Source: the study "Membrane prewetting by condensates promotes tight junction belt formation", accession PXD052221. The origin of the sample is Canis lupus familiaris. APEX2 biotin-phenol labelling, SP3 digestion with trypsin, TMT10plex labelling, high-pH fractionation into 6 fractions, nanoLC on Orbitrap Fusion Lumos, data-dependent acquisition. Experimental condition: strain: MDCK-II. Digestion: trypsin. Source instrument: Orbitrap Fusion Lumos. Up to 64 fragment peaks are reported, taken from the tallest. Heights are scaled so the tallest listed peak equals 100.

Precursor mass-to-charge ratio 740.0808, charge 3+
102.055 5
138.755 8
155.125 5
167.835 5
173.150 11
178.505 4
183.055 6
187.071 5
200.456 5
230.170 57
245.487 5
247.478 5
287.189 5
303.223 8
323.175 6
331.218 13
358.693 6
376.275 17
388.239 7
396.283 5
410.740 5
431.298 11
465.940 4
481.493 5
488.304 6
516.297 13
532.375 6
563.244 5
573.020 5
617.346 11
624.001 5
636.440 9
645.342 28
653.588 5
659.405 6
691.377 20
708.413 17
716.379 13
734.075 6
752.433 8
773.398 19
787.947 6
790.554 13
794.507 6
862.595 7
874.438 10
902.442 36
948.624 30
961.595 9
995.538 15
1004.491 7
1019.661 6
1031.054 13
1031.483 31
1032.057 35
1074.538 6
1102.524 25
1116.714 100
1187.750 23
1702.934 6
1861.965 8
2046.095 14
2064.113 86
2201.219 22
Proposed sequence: [TMT6plex]-TGQEAGEEAPASAGK[TMT6plex]K[TMT6plex]
ID confidence: 0.99
Modifications: a TMT 6/10/11-plex tag on the N-terminus, a TMT 6/10/11-plex tag on K15 and a TMT 6/10/11-plex tag on K16 | Calculated monoisotopic mass: 2217.2210 Da | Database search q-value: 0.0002 | Organism: Canis lupus | Precursor neutral mass: 2217.221 Da | Order not shown by the fragments: G14-K15
Assigned peaks: 102.055 (E immonium); 187.071 (internal GE); 230.170 (cleaved tag); 303.223 (a1); 331.218 (b1); 376.275 (y1); 388.239 (b2); 431.298 (y4^2+); 488.304 (a3); 516.297 (b3); 617.346 (a4); 645.342 (b4); 716.379 (b5); 734.075 (precursor-H2O^3+); 773.398 (b6); 790.554 (y3); 902.442 (b7); 948.624 (y5); 1019.661 (y6); 1031.483 (b8); 1102.524 (b9); 1116.714 (y7); 1187.750 (y8); 1702.934 (y13)